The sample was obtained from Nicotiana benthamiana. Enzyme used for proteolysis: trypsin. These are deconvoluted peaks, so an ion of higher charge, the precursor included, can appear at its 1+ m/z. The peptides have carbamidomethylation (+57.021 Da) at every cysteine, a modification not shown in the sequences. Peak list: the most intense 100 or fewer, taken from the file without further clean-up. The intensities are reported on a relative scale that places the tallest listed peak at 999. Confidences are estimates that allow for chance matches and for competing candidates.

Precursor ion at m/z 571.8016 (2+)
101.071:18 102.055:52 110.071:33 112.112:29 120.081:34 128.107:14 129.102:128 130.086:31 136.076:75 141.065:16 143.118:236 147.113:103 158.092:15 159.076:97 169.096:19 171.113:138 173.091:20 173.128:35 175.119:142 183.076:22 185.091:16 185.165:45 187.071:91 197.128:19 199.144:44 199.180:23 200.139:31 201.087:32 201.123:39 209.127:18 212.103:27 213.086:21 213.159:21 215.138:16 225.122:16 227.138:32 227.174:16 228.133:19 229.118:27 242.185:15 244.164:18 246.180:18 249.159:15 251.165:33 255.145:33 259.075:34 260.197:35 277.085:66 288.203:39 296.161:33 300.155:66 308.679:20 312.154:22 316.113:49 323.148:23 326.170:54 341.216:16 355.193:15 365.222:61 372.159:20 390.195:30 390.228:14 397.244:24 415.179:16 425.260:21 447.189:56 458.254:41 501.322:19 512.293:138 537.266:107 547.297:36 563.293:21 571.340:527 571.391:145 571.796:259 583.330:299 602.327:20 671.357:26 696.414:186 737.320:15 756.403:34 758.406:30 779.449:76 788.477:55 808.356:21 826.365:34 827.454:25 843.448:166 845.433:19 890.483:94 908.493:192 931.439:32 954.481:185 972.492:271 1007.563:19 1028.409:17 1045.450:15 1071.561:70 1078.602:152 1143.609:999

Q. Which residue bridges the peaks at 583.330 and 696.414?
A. That is a gap of 113.084, so it matches leucine or isoleucine (L/I) (residue mass 113.084).

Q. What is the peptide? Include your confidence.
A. AVEM(+15.99)IASHLR (99%)

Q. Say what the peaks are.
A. imm. E = 102.055, imm. H = 110.071, a2 = 143.118, y1-NH3 = 158.092, b2 = 171.113, y1 = 175.119, y2 = 288.203, b3 = 300.155, y3 = 425.260, b4 = 447.189, y4 = 512.293, precursor-NH3 2+ = 563.293, y5 = 583.330, y6 = 696.414, y7-CH4SO = 779.449, y7 = 843.448, y8-CH4SO = 908.493, y8-H2O = 954.481, y8 = 972.492, y9-CH4SO = 1007.563, y9 = 1071.561

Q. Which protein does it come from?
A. Poly(RC)-binding protein 3-like (LOC104210212, A0A1U7UX64, Nicotiana sylvestris), residues 108 to 117; number of other genes with the same peptide: 2.